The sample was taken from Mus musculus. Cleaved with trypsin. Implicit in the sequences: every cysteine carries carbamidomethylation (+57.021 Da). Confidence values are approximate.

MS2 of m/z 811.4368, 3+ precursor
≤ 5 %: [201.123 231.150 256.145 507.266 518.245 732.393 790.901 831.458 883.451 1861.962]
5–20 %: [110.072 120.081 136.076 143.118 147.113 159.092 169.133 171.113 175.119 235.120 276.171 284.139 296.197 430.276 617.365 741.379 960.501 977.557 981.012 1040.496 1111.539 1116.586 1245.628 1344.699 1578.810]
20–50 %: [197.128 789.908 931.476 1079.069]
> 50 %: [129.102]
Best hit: FKPVVPWPHVEGVEVDLESIR (confidence 99%)
PTMs: none | Elemental formula: C114H174N28O31 | Calculated mass: 2431.2900 Da | Intensity explained: 64% | Cleavages seen: 13 of 20 | Source protein: N-acetylgalactosaminyltransferase 7 (Galnt7, Q80VA0) | Measured neutral mass: 2431.289 Da
Marked peaks: 110.072 = Imm-H; 120.081 = Imm-F; 159.092 = Imm-W; 169.133 = internal PV-CO; 175.119 = y1; 197.128 = internal PV; 201.123 = internal SI; 235.120 = internal PH; 256.145 = internal PW-CO; 276.171 = b2; 284.139 = internal PW; 296.197 = internal PVV; 617.365 = y5; 732.393 = y6; 741.379 = y13^2; 789.908 = y14^2; 831.458 = y7; 931.476 = y16^2; 960.501 = y8; 981.012 = y17^2; 1079.069 = y19^2; 1116.586 = y10; 1245.628 = y11; 1344.699 = y12; 1578.810 = y14; 1861.962 = y16